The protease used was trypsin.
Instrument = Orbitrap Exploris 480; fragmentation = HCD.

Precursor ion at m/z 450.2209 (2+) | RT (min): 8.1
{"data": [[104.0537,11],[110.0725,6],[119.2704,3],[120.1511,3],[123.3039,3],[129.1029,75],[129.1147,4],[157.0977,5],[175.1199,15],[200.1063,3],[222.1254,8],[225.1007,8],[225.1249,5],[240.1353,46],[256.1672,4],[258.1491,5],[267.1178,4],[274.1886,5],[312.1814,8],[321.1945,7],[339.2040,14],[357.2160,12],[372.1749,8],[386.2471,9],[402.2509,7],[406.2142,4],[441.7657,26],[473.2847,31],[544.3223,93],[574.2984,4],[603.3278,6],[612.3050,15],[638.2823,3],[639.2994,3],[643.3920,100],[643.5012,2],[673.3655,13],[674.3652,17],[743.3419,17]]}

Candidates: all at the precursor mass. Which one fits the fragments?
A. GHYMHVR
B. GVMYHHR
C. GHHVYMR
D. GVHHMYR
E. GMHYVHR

Answer: B

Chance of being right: 0.90
Marked peaks: 104.0537 = imm. M; 110.0725 = imm. H; 129.1029 = a2; 129.1147 = imm. R; 157.0977 = b2; 175.1199 = y1; 312.1814 = y2; 372.1749 = y5^2; 612.3050 = y4; 743.3419 = y5